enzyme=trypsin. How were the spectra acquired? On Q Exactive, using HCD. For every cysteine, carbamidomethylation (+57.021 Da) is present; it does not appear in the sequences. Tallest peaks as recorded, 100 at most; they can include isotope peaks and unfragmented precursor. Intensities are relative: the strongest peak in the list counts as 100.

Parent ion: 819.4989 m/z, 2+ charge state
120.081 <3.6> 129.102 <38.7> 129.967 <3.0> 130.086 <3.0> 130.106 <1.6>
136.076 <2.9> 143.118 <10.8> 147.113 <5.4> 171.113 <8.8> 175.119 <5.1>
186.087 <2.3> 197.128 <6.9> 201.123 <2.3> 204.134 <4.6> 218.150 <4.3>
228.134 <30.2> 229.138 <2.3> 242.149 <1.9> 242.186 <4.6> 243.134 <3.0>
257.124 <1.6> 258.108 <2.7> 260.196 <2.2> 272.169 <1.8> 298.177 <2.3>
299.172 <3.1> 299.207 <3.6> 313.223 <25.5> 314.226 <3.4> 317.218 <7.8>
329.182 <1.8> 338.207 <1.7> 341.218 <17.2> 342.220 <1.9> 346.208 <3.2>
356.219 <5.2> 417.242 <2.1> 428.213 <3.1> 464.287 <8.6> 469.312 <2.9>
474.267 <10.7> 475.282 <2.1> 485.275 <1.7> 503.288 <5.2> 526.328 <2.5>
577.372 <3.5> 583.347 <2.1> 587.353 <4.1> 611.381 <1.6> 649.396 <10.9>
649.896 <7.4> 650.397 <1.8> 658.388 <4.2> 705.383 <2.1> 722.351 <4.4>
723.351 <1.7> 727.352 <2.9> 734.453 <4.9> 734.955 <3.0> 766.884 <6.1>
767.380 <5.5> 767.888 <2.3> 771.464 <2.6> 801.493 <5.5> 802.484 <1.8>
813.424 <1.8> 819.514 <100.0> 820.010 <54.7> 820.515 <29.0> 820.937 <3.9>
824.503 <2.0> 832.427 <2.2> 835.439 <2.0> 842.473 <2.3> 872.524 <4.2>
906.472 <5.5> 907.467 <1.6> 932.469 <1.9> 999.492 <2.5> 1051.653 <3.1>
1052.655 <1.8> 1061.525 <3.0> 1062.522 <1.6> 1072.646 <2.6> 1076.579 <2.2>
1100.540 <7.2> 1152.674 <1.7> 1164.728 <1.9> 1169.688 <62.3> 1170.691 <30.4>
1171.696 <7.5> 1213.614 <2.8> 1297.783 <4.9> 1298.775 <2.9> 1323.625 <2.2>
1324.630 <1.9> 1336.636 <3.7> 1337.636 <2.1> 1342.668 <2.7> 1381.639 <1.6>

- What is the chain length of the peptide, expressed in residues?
  17 residues.

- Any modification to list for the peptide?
  No, there is none to report.

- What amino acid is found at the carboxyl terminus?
  Lysine, K.

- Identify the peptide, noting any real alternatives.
  AVGLKPSLTLAIGAQAK (confidence 0.99)

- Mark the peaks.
  1169.688 y12; 129.102 y1-H2O; 1170.691 y12+i; 228.134 b3; 313.223 a4; 341.218 b4; 649.396 y13(2+); 143.118 a2; 474.267 y5; 171.113 b2; 1171.696 y12+2i; 649.896 y13(2+)+i; 147.113 y1; 1297.783 y13; 734.453 y15(2+); 242.186 int(LK); 218.150 y2; 658.388 y7; 872.524 y9; 587.353 y6; 299.207 int(GLK); 314.226 a4+i; 346.208 y3; 1051.653 b11; 734.955 y15(2+)+i; 130.086 y1-NH3; 1298.775 y13+i; 469.312 b5; 771.464 y8; 526.328 b11(2+); 298.177 int(PSL); 201.123 y2-NH3; 229.138 b3+i; 417.242 y4; 583.347 int(PSLTLA); 242.149 int(AIG); 342.220 b4+i; 1164.728 b12; 650.397 y13(2+)+2i; 329.182 y3-NH3; 1052.655 b11+i; 611.381 b13(2+); 257.124 int(GAQ); 130.106 y1-H2O+i

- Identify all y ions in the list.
  y1, y2, y3, y4, y5, y6, y7, y8, y9, y12, y13 and y15.

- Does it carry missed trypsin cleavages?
  Count: 0.

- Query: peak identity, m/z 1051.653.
  m/z 1051.653 corresponds to b11, i.e. the first 11 residues (AVGLKPSLTLA), charge 1+.

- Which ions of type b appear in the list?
  b2, b3, b4, b5, b11, b12 and b13.